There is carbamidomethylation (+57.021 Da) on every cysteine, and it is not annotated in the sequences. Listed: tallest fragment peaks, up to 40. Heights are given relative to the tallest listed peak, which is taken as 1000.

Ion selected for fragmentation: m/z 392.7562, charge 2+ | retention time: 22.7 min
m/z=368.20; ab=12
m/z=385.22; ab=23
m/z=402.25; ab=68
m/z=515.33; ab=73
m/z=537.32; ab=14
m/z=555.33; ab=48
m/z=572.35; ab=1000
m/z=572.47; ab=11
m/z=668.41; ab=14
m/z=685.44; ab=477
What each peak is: [(402.25, "y3 +LNR"), (515.33, "y4 +L"), (572.35, "y5 +G"), (685.44, "y6 +L"), (385.22, "y3-NH3"), (555.33, "y5-NH3"), (668.41, "y6-NH3")]
Candidates: {"VLGLLNR": "high, 99%"}
Modifications: none
Molecular formula: C35H65N11O9
Precursor mass error: +1.5 ppm
Explained intensity: 98%
Cleavages seen: 4 of 6
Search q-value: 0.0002
Neutral mass: 783.498 Da

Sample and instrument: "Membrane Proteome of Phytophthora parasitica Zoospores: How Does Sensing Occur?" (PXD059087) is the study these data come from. The sample was sourced from Phytophthora nicotianae. Flagella and cell bodies separated, membrane proteins enriched (Mem-PER kit), SDS-PAGE gel bands trypsin-digested, C18 desalted; nanoElute C18 Aurora column, timsTOF Pro, positive DDA-PASEF, PEAKS label-free quantification. Conditions of this sample: material: zoospore flagella membrane fraction; time: zoospore stage; medium: V8 liquid medium, then 2% water agar for 7 days, zoospores released in water; extract: membrane-enriched (Mem-PER), SDS-PAGE gel band in-gel tryptic digest. Cleaved with trypsin. The measurements were made on timsTOF Pro.